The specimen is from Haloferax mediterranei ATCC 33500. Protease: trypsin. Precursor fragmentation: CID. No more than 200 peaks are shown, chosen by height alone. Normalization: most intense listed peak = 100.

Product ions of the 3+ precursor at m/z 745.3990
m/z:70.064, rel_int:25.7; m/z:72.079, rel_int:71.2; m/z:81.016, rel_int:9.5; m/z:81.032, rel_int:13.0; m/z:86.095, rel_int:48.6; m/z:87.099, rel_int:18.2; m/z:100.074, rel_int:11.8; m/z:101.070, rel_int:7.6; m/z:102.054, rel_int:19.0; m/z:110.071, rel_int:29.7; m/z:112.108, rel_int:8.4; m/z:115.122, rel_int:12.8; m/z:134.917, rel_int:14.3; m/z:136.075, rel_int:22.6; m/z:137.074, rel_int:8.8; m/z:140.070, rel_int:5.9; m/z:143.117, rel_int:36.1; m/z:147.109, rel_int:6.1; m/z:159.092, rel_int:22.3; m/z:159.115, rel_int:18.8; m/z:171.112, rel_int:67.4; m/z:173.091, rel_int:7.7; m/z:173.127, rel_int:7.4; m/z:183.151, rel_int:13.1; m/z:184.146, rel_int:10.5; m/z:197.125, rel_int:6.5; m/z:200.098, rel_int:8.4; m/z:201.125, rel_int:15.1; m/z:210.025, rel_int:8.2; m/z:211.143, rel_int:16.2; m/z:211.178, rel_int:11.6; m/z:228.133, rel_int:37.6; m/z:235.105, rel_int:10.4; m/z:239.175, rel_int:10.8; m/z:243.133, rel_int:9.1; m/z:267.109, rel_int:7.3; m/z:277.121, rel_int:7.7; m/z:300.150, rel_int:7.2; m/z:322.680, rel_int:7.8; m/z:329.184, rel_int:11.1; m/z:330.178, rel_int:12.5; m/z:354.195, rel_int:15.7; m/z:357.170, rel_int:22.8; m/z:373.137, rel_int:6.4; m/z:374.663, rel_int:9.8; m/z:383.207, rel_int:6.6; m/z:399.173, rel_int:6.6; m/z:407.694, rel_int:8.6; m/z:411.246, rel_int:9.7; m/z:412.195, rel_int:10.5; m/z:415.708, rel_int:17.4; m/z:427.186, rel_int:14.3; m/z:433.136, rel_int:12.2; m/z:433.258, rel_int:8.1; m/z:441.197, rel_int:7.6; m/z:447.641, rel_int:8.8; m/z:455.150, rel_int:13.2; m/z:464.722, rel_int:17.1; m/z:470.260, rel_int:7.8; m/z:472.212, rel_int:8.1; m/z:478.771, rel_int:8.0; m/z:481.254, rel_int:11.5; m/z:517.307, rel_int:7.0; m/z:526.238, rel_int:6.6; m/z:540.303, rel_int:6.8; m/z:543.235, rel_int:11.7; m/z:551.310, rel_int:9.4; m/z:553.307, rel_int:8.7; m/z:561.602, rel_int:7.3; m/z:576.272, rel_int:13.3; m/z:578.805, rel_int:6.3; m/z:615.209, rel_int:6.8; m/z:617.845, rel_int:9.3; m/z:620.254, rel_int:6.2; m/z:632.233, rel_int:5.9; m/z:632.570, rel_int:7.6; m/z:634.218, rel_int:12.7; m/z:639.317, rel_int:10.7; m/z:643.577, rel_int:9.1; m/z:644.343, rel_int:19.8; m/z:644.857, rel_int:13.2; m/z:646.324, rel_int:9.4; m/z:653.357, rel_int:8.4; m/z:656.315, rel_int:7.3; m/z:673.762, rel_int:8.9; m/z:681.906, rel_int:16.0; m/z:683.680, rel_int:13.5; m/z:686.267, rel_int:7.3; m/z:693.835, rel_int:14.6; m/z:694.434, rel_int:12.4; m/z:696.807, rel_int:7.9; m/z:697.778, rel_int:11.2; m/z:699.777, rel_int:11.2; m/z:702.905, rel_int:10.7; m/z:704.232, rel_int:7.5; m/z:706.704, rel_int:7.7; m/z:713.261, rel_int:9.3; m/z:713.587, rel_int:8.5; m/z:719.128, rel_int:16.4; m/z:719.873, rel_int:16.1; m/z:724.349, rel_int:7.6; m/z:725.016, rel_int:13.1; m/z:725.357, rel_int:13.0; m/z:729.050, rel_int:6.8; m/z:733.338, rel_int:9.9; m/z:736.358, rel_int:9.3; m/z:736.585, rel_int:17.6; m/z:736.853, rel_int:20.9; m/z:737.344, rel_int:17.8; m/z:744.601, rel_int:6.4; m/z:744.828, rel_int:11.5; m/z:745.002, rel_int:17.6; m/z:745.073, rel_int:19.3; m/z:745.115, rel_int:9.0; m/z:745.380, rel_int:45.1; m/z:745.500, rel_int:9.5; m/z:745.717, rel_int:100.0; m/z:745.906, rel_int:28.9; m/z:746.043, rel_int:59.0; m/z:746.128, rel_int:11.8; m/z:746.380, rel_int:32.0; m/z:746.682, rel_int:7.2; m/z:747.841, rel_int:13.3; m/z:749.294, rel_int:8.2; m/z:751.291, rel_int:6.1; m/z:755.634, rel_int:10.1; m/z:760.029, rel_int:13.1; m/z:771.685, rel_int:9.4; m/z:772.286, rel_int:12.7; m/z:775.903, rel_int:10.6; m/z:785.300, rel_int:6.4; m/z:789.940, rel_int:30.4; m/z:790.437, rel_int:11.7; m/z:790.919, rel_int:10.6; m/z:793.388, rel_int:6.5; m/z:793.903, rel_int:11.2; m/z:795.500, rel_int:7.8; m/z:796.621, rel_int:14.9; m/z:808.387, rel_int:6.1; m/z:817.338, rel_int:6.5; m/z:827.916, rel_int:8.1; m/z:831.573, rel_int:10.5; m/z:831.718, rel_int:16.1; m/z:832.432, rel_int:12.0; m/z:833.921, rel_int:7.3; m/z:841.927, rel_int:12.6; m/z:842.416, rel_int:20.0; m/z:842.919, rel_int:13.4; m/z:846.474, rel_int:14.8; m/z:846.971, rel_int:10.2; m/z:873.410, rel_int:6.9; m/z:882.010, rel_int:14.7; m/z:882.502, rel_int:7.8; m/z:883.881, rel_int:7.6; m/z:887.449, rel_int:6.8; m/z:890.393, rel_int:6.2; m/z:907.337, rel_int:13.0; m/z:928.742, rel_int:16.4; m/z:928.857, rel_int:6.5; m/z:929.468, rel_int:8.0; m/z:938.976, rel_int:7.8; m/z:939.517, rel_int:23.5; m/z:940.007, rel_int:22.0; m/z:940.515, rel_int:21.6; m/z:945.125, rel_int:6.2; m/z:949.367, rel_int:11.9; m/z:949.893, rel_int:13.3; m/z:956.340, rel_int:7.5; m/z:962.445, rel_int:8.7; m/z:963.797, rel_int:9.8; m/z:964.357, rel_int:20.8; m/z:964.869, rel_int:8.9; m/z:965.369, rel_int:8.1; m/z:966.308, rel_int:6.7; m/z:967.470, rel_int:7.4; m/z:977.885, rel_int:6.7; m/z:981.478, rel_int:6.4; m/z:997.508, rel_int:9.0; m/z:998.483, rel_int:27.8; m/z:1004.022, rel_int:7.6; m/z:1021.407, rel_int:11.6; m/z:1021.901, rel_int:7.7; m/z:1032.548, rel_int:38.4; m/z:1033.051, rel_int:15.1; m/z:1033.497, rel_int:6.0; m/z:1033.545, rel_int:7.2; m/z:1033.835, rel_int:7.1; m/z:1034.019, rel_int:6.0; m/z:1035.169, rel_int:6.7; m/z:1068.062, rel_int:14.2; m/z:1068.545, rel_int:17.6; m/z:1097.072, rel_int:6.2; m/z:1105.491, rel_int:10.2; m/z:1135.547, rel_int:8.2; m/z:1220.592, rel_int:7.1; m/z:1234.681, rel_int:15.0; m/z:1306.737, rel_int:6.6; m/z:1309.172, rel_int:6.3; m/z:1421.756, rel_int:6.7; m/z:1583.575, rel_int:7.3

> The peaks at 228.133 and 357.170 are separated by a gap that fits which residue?
The residue mass of glutamate (E) is 129.043, which matches the gap of 129.037.

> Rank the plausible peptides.
#1 VAGEN[Deamidated]AIPRPVTVVWPQQSGK (fairly confident, 95%)

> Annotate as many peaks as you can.
70.064 → imm. P
72.079 → imm. V
86.095 → imm. L/I
101.070 → imm. Q
102.054 → imm. E
143.117 → a2
159.092 → imm. W
171.112 → b2
228.133 → b3
329.184 → a4
357.170 → b4
373.137 → internal-AGEN[Deamidated]
383.207 → internal-VWP
412.195 → internal-WPQ
415.708 → y7^2
543.235 → b6
553.307 → b11^2
644.343 → y6
644.857 → b13-NH3^2
653.357 → b13^2
656.315 → b7
702.905 → b14^2
736.358 → b8-NH3
789.940 → y14^2
790.437 → y14^2+i
846.474 → y15^2
846.971 → y15^2+i
882.010 → y16^2
929.468 → y8
939.517 → y17^2
1004.022 → y18^2
1032.548 → y19^2
1033.051 → y19^2+i
1033.545 → y19^2+2i
1068.062 → y20^2

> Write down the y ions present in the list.
y6, y7, y8, y14, y15, y16, y17, y18, y19 and y20.